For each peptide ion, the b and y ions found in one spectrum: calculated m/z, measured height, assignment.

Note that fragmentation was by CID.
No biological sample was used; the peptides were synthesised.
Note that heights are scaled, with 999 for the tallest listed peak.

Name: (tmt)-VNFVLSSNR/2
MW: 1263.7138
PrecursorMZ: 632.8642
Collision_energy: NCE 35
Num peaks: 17
289.162 40 y2
329.239 470 b1
338.193 20 y6^2
376.194 130 y3
411.727 80 y7^2
443.282 280 b2
463.226 270 y4
576.310 350 y5
590.350 480 b3
675.378 250 y6
689.418 919 b4
802.502 849 b5
822.447 340 y7
889.534 350 b6
936.490 999 y8
976.567 100 b7
1090.609 310 b8

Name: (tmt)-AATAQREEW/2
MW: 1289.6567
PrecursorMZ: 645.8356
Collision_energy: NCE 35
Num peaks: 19
205.097 40 y1
301.207 160 b1
372.244 140 b2
414.748 290 b6^2
460.217 80 y7^2
473.292 170 b3
479.269 310 b7^2
495.736 10 y8^2
543.791 999 b8^2
544.329 759 b4
619.283 100 y4
672.388 250 b5
747.342 40 y5
818.379 120 y6
828.489 20 b6
919.427 200 y7
957.531 10 b7
990.464 290 y8
1086.574 20 b8

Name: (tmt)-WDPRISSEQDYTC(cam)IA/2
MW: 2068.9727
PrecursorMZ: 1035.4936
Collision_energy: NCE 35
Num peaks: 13
416.250 30 b1
531.276 999 b2
722.357 90 b10^2
803.889 20 b11^2
854.412 20 b12^2
897.514 10 b5
934.428 70 b13^2
984.546 10 b6
990.970 70 b14^2
999.409 20 y8
1200.621 10 b8
1443.707 20 b10
1539.711 989 y13